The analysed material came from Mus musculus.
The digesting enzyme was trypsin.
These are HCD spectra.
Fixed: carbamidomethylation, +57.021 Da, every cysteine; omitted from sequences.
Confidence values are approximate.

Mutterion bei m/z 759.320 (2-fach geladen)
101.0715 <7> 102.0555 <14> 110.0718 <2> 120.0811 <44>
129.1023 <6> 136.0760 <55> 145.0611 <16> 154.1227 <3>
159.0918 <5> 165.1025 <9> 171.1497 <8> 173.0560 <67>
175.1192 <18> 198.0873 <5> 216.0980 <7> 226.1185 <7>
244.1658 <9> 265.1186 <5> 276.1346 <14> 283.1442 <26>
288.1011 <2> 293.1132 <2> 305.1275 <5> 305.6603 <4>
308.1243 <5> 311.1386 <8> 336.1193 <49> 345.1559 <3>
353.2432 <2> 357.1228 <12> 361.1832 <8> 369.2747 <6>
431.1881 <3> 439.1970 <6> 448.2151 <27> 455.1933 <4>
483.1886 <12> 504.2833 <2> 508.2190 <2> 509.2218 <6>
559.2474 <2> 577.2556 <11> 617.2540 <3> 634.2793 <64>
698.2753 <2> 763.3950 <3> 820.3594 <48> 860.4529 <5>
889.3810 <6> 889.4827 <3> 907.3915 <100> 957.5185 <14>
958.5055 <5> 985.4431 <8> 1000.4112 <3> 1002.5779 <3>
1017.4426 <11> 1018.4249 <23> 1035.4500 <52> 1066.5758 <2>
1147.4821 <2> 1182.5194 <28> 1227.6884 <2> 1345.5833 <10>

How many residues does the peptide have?
It has 12 residues.

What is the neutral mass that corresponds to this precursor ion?
Result 1516.625 Da; calc: (m/z − 1.00728) × 2.

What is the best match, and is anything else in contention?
{"[Carbamyl]-EYFQSWGESGER": "90%"}

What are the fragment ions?
101.0715	imm Q
102.0555	imm E
120.0811	imm F
136.0760	imm Y
145.0611	a(1)
159.0918	imm W
173.0560	b(1)
175.1192	y(1)
198.0873	internal QS-H2O
216.0980	internal QS
276.1346	internal FQ
283.1442	internal YF-CO
308.1243	a(2)
311.1386	internal YF
336.1193	b(2)
361.1832	y(3)
431.1881	y(4)-NH3
439.1970	internal YFQ
448.2151	y(4)
455.1933	a(3)
483.1886	b(3)
509.2218	y(9)-H2O 2+
559.2474	y(5)-H2O
577.2556	y(5)
617.2540	y(6)-NH3
634.2793	y(6)
698.2753	b(5)
820.3594	y(7)
889.3810	y(8)-H2O
907.3915	y(8)
1017.4426	y(9)-H2O
1018.4249	y(9)-NH3
1035.4500	y(9)
1182.5194	y(10)
1345.5833	y(11)

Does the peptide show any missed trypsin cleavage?
It has none.

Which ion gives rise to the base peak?
The peak at m/z 907.3915 is the ion y(8), which here means the last 8 residues (SWGESGER), charge 1+.

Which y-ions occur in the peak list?
y1, y3, y4, y5, y6, y7, y8, y9, y10 and y11.